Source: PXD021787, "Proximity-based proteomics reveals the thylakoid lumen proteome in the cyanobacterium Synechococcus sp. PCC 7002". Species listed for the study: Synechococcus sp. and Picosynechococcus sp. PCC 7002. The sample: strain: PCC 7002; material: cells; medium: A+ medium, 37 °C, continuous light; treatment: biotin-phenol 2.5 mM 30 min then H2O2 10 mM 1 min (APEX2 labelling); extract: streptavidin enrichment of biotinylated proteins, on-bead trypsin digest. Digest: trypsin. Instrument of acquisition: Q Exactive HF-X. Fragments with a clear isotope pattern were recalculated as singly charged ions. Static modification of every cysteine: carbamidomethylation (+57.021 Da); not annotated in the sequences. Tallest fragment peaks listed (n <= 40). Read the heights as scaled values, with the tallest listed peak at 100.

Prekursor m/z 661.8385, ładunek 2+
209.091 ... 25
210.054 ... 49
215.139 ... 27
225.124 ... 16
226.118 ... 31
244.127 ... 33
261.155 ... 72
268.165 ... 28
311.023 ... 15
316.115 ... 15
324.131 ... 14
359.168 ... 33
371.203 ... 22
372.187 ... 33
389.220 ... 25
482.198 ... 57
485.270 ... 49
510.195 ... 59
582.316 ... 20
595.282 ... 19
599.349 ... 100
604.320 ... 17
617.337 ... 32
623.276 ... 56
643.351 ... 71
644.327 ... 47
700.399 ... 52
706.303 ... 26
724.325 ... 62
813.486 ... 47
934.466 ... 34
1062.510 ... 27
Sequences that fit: {"DAEGHLTPLQNK": "99%"}
Theoretical neutral mass: 1321.6626 Da
Error: -0.1 ppm
Backbone bonds with an ion: 7 of 11
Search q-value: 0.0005
Precursor neutral mass: 1321.662 Da
Stretches of unproven order: A2-E3, G4-H5, P8-L9, N11-K12
Peak assignments:
209.091 ... 25 ?
210.054 ... 49 ?
215.139 ... 27 int LT
225.124 ... 16 ?
226.118 ... 31 ?
244.127 ... 33 y2-NH3
261.155 ... 72 y2
268.165 ... 28 ?
311.023 ... 15 ?
316.115 ... 15 b3
324.131 ... 14 int EGH
359.168 ... 33 ?
371.203 ... 22 y3-H2O
372.187 ... 33 y3-NH3
389.220 ... 25 y3
482.198 ... 57 a5
485.270 ... 49 y4-NH3
510.195 ... 59 b5
582.316 ... 20 y5-NH3
595.282 ... 19 a6
599.349 ... 100 y5
604.320 ... 17 y11²⁺
617.337 ... 32 ?
623.276 ... 56 b6
643.351 ... 71 ?
644.327 ... 47 ?
700.399 ... 52 y6
706.303 ... 26 b7-H2O
724.325 ... 62 b7
813.486 ... 47 y7
934.466 ... 34 b9
1062.510 ... 27 b10